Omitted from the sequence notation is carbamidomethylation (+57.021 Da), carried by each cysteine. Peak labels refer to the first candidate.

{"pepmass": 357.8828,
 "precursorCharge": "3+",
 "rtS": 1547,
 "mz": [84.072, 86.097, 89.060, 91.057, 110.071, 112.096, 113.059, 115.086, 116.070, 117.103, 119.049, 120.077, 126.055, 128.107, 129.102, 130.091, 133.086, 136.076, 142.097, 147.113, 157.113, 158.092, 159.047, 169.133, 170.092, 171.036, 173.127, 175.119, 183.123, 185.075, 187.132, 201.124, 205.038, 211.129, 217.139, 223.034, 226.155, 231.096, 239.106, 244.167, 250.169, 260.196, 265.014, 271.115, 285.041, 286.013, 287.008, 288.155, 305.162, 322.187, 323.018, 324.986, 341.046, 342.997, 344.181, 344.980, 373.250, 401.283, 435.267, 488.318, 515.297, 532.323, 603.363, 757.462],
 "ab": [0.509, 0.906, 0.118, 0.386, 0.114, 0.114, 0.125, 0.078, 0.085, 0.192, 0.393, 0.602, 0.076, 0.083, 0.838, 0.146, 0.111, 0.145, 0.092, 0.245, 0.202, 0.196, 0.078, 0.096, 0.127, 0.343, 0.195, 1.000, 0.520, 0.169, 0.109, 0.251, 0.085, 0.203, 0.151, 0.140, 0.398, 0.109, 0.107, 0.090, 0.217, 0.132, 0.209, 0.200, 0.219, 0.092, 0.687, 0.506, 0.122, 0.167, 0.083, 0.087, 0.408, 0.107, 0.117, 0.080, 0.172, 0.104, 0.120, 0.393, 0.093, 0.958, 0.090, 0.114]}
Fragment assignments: 175.119 y1+; 322.187 y2+; 435.267 y3+; 532.323 y4+; 158.092 y1-NH3+; 305.162 y2-NH3+; 515.297 y4-NH3+; 86.097 imm. L/I
Assignment: VQSPKPLFR
P(correct): 0.99
PTMs: none | Theoretical neutral mass: 1070.6237 Da | Precursor error: +2.7 ppm | Matched intensity: 23% | Bond coverage: 4 of 8 | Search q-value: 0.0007 | Protein's organism: Mus musculus | Order not shown by the fragments: V1-K5

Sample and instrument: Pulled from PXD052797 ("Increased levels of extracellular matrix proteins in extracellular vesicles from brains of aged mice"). The material is from Mus musculus. Sample conditions: strain: C57BL/6J; material: brain extracellular vesicles. Digested with trypsin. Tandem mass spectra were obtained on Q Exactive HF.